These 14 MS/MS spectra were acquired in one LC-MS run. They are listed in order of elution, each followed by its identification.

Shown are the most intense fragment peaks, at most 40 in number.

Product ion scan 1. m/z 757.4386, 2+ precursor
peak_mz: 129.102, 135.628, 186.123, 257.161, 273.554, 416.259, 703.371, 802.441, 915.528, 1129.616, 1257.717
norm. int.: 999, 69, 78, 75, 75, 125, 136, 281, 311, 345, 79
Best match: AGKKDVLVATDVAAR
Estimated confidence: high, 90%
Bonds covered: 6 of 14
Fragment matches: 416.26 y(4), 703.37 y(7), 802.44 y(8), 915.53 y(9), 1129.62 y(11), 1257.72 y(12), 257.16 b(3), 186.12 int. GK

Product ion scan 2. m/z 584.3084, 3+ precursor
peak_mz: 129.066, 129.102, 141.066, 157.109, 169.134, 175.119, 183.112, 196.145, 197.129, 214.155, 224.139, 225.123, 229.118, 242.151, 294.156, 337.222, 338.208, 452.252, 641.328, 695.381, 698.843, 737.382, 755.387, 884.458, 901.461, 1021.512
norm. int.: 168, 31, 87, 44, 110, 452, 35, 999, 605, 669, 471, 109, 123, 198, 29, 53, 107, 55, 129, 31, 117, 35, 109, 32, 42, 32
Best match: QLLDSGVHFGHQTRR
Estimated confidence: high, 90%
Bonds covered: 5 of 14
Fragment matches: 175.12 y(1), 901.46 y(7), 641.33 y(11)++, 698.84 y(12)++, 755.39 y(13)++, 242.15 b(2), 157.11 y(1)-H2O, 737.38 y(6)-NH3, 884.46 y(7)-NH3, 1021.51 y(8)-NH3, 224.14 b(2)-H2O, 225.12 b(2)-NH3, 337.22 b(3)-H2O, 338.21 b(3)-NH3, 452.25 b(4)-H2O, 695.38 b(7)-H2O, 214.16 a(2), 229.12 int. LD, 294.16 int. GVH

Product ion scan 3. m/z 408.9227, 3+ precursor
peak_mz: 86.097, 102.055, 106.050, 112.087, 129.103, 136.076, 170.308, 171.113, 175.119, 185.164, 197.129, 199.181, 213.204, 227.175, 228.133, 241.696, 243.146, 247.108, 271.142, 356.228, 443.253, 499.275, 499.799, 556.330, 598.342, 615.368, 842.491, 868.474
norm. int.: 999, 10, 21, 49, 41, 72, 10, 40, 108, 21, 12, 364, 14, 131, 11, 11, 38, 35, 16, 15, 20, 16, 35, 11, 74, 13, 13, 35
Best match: LLLGGGVVANRR
Estimated confidence: high, 90%
Bonds covered: 5 of 11
Fragment matches: 175.12 y(1), 615.37 y(5), 443.25 y(9)++, 499.80 y(10)++, 556.33 y(11)++, 227.18 b(2), 499.28 y(4)-NH3, 598.34 y(5)-NH3, 868.47 y(9)-NH3, 199.18 a(2), 171.11 int. LG, 228.13 int. LGG, 271.14 int. GGGV, 86.10 imm(L/I), 112.09 imm(R-NH3)

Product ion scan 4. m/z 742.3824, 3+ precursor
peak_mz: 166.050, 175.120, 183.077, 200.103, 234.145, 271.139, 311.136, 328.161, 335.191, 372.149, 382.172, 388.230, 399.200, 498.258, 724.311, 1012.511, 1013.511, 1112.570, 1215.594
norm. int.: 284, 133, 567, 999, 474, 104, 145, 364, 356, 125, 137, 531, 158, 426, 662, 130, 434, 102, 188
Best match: AQQAAVDAVRPGATASEVDAAAR
Estimated confidence: high, 90%
Bonds covered: 6 of 22
Fragment matches: 175.12 y(1), 388.23 y(4), 1215.59 y(13), 1013.51 y(21)++, 200.10 b(2), 328.16 b(3), 399.20 b(4), 183.08 b(2)-NH3, 311.14 b(3)-NH3, 382.17 b(4)-NH3, 271.14 int. QAA

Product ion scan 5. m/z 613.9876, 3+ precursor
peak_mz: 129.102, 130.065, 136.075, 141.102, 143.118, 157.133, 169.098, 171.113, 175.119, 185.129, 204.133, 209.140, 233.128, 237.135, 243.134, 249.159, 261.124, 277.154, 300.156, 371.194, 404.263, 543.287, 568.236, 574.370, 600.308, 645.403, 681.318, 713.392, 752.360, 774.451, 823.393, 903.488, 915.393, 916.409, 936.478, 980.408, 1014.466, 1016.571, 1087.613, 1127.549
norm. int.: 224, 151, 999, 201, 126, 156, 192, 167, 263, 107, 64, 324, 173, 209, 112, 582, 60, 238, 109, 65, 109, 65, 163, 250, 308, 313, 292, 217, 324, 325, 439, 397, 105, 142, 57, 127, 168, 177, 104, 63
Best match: VDDDQRWVILGPNGAGK
Estimated confidence: high, 90%
Bonds covered: 6 of 16
Fragment matches: 204.13 y(2), 543.29 y(6), 600.31 y(7), 713.39 y(8), 915.39 b(7), 1014.47 b(8), 1127.55 b(9), 129.10 y(1)-H2O
Probably mixed in: HVSDELAAIEEAGLTKR (3+, m/z 613.66): 175.12 y(1), 237.14 b(2), 404.26 y(3), 568.24 b(5), 645.40 y(6), 681.32 b(6), 752.36 b(7), 823.39 b(8), 903.49 y(8), 936.48 b(9), 1016.57 y(9), 1087.61 y(10)

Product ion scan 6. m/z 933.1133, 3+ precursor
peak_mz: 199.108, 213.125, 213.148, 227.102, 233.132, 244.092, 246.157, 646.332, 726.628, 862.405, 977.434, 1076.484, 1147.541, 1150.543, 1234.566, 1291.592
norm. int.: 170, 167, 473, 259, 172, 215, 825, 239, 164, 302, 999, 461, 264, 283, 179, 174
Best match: SAVPESPSPGLGAPTTGGSAVDTDWVDAR
Estimated confidence: high, 90%
Bonds covered: 7 of 28
Fragment matches: 246.16 y(2), 646.33 y(5), 862.41 y(7), 977.43 y(8), 1147.54 y(10), 1234.57 y(11), 1291.59 y(12), 199.11 int. PT, 227.10 int. PE

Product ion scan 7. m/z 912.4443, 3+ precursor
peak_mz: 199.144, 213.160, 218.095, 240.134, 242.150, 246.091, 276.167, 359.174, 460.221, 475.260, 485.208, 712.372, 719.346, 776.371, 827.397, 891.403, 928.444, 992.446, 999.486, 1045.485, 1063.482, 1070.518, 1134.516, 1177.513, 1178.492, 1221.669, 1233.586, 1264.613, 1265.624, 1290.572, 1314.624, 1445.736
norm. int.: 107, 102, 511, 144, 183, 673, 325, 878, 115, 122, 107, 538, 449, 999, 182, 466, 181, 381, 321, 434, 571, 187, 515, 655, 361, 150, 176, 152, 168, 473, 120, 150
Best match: NMITGAAQM[Oxidation]DGAILVVAATDGPM[Oxidation]AQTR
Estimated confidence: very high, 99%
Bonds covered: 13 of 26
Fragment matches: 276.17 y(2), 475.26 y(4), 719.35 y(6), 776.37 y(7), 891.40 y(8), 992.45 y(9), 1063.48 y(10), 1134.52 y(11), 1233.59 y(12), 1445.74 y(14), 246.09 b(2), 359.17 b(3), 460.22 b(4), 1290.57 b(13), 712.37 y(7)-CH4SO, 827.40 y(8)-CH4SO, 928.44 y(9)-CH4SO, 999.49 y(10)-CH4SO, 1070.52 y(11)-CH4SO, 218.10 a(2), 199.14 int. VV, 213.16 int. LV, 242.15 int. GAI

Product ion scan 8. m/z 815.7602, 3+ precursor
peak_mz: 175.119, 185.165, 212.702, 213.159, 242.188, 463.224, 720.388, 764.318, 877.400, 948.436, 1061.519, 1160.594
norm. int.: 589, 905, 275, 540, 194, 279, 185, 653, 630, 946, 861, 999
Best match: LKDSYISVEHLVLALADDSSNR
Estimated confidence: high, 90%
Bonds covered: 9 of 21
Protein: Chaperone protein ClpB (clpB_1, A0A4Y4B7Q1)
Fragment matches: 175.12 y(1), 463.22 y(4), 764.32 y(7), 877.40 y(8), 948.44 y(9), 1061.52 y(10), 1160.59 y(11), 242.19 b(2), 720.39 b(6), 185.17 int. LV-CO, 213.16 int. LV

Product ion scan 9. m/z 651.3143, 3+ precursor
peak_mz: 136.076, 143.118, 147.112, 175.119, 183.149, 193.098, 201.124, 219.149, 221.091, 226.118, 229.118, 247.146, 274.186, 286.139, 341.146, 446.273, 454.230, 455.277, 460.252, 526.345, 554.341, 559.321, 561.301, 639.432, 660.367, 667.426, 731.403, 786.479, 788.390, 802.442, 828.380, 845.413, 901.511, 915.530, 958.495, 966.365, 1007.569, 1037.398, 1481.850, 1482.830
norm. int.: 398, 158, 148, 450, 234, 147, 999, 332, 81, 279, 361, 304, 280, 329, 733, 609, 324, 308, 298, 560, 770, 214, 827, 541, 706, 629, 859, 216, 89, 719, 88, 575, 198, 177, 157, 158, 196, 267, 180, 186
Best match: DLGYESADDALAAVDATVR
Estimated confidence: very high, 99%
Bonds covered: 11 of 18
Fragment matches: 175.12 y(1), 274.19 y(2), 446.27 y(4), 561.30 y(5), 660.37 y(6), 731.40 y(7), 802.44 y(8), 915.53 y(9), 229.12 b(2), 286.14 b(3), 966.37 b(9), 1037.40 b(10), 201.12 a(2), 193.10 int. GY-CO, 221.09 int. GY, 136.08 imm(Y)

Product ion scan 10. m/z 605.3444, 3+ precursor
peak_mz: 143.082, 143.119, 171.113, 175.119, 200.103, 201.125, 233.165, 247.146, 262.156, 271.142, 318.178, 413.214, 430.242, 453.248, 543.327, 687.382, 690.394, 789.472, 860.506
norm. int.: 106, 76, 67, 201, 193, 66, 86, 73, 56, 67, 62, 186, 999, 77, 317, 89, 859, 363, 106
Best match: AAGATVVVGDLAVFLPASR
Estimated confidence: very high, 99%
Bonds covered: 10 of 18
Fragment matches: 175.12 y(1), 262.16 y(2), 430.24 y(4), 543.33 y(5), 690.39 y(6), 789.47 y(7), 860.51 y(8), 143.08 b(2), 200.10 b(3), 271.14 b(4), 413.21 y(4)-NH3, 453.25 b(6)-H2O, 143.12 int. AV-CO, 171.11 int. AV, 201.13 int. TV, 247.15 int. VF

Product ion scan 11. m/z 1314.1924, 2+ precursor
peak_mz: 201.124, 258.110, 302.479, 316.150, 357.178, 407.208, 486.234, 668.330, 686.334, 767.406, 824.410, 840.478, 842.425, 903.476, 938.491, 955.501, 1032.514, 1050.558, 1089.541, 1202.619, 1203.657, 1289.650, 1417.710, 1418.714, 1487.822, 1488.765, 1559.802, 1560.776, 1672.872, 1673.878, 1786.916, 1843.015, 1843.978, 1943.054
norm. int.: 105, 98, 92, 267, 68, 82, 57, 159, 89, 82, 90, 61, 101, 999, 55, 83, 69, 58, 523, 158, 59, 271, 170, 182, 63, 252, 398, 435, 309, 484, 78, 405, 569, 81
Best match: TVDIGEAVGIIAAQSIGEPGTQLTMR
Estimated confidence: very high, 99%
Bonds covered: 12 of 25
Protein: DNA-directed RNA polymerase subunit beta' (rpoC, A0AAJ5VCT3)
Fragment matches: 407.21 y(3), 903.48 y(8), 1032.51 y(9), 1089.54 y(10), 1202.62 y(11), 1289.65 y(12), 1417.71 y(13), 1672.87 y(16), 201.12 b(2), 316.15 b(3), 686.33 b(7), 842.43 b(9), 955.50 b(10), 668.33 b(7)-H2O, 824.41 b(9)-H2O, 258.11 int. GEA, 357.18 int. GEAV, 1418.71 y(13) 13C, 1673.88 y(16) 13C

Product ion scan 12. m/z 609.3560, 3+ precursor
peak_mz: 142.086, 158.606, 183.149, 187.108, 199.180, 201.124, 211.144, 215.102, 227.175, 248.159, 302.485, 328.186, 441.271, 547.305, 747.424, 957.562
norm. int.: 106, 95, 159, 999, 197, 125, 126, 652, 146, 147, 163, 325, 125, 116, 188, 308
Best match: DVLLIDVTPLSLGIETK
Estimated confidence: high, 90%
Bonds covered: 7 of 16
Fragment matches: 248.16 y(2), 547.31 y(5), 747.42 y(7), 957.56 y(9), 215.10 b(2), 328.19 b(3), 441.27 b(4), 187.11 a(2), 183.15 int. PL-CO, 199.18 int. LL-CO, 201.12 int. VT, 211.14 int. PL, 227.18 int. LL

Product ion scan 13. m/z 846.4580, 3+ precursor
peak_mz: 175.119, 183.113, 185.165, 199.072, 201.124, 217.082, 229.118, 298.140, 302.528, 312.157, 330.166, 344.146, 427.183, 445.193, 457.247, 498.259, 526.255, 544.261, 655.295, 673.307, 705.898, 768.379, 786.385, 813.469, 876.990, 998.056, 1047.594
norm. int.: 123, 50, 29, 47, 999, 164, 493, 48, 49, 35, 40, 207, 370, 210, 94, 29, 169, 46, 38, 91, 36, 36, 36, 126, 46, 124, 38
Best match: DLDTVELILDAQGLLDSIRGPQR
Estimated confidence: high, 90%
Bonds covered: 10 of 22
Fragment matches: 175.12 y(1), 457.25 y(4), 813.47 y(7), 705.90 y(13)++, 229.12 b(2), 344.15 b(3), 445.19 b(4), 544.26 b(5), 673.31 b(6), 786.39 b(7), 427.18 b(4)-H2O, 526.26 b(5)-H2O, 655.30 b(6)-H2O, 768.38 b(7)-H2O, 201.12 a(2), 199.07 int. DT-H2O, 217.08 int. DT, 312.16 int. LDT-H2O, 330.17 int. LDT

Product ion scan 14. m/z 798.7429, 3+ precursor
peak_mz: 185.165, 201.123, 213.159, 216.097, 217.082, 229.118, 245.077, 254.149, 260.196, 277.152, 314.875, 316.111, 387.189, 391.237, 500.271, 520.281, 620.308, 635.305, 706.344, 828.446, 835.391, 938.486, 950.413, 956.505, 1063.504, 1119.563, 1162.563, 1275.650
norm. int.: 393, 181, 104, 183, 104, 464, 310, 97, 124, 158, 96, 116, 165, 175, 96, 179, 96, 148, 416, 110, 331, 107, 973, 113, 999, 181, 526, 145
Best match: GTLDLSQLQYLVLDEADEMLK
Estimated confidence: very high, 99%
Bonds covered: 14 of 20
Fragment matches: 260.20 y(2), 391.24 y(3), 520.28 y(4), 635.31 y(5), 706.34 y(6), 835.39 y(7), 950.41 y(8), 1063.50 y(9), 1162.56 y(10), 1275.65 y(11), 387.19 b(4), 500.27 b(5), 828.45 b(8), 956.51 b(9), 1119.56 b(10), 254.15 b(3)-H2O, 938.49 b(9)-H2O, 185.17 int. LV-CO, 201.12 int. LS, 213.16 int. LV, 216.10 int. SQ, 217.08 int. DE-CO, 229.12 int. LD, 245.08 int. DE

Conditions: The sample material stems from Microbacterium sp. Recorded for this sample: strain: HG3. Digest: trypsin. The instrument used was Q Exactive HF.